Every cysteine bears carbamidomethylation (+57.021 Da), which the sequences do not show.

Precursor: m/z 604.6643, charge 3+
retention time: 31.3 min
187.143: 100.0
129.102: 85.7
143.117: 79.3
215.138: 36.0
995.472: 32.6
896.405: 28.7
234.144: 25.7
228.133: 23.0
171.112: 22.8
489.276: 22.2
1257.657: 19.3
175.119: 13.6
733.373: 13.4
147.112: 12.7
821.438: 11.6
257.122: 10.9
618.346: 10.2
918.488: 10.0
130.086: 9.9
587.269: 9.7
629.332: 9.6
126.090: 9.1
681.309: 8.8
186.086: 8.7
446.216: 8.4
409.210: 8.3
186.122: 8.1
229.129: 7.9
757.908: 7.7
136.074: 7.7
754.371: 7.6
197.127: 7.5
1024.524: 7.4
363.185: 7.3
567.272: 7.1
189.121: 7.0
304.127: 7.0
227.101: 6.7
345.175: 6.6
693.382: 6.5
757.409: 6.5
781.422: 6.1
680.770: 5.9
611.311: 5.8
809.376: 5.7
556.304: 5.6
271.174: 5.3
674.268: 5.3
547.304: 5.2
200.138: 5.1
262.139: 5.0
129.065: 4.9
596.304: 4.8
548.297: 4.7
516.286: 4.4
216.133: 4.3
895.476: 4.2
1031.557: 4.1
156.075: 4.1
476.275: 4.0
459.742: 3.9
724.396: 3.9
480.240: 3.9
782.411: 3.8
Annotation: y1 +K = 147.112, y2 +S = 234.144, y3 +E = 363.185, y4 +L = 476.275, y5 +A = 547.304, y6 +A = 618.346, y7 +D = 733.373, y9 +GK = 918.488, y9++ = 459.742, y10 +I = 1031.557, y10++ = 516.286, y12 +PE = 1257.657, y12++ = 629.332, y13++ +K = 693.382, y15++ +GA = 757.409, y17++ +GA = 821.438, b2 +GL = 171.112, b3 +G = 228.133, b9 = 781.422, y1-H2O = 129.102, y1-NH3 = 130.086, y2-H2O = 216.133, y3-H2O = 345.175, b6-H2O = 409.210, a2 = 143.117, a3 = 200.138, internal-GAG = 186.086, internal-GAGA = 257.122, y15++ iso1 = 757.908
Candidate: GLGAGAKPEIGKDAALESK 0.99
Mods: none | Calculated monoisotopic mass: 1810.9789 Da | Mass error: -4.3 ppm | Intensity explained: 51% | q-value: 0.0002 | Protein match: Cell division protein FtsZ (ftsZ, A0A0K2G883) | Protein positions: 68-86 | Residues whose order the peaks leave open: G1-L2, G5-A6, P8-E9, G11-K12
Probably mixed in: TIVSQNSAFDK (2+, m/z 605.31): b2 = 215.138, y2 = 262.139, y4 = 480.240, y5 = 567.272, y7 = 809.376, y8 = 896.405, y9 = 995.472

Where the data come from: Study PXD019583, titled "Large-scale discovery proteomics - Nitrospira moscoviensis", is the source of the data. Sample species: Nitrospira moscoviensis. Protein cleavage by trypsin. Acquisition was done on Q Exactive.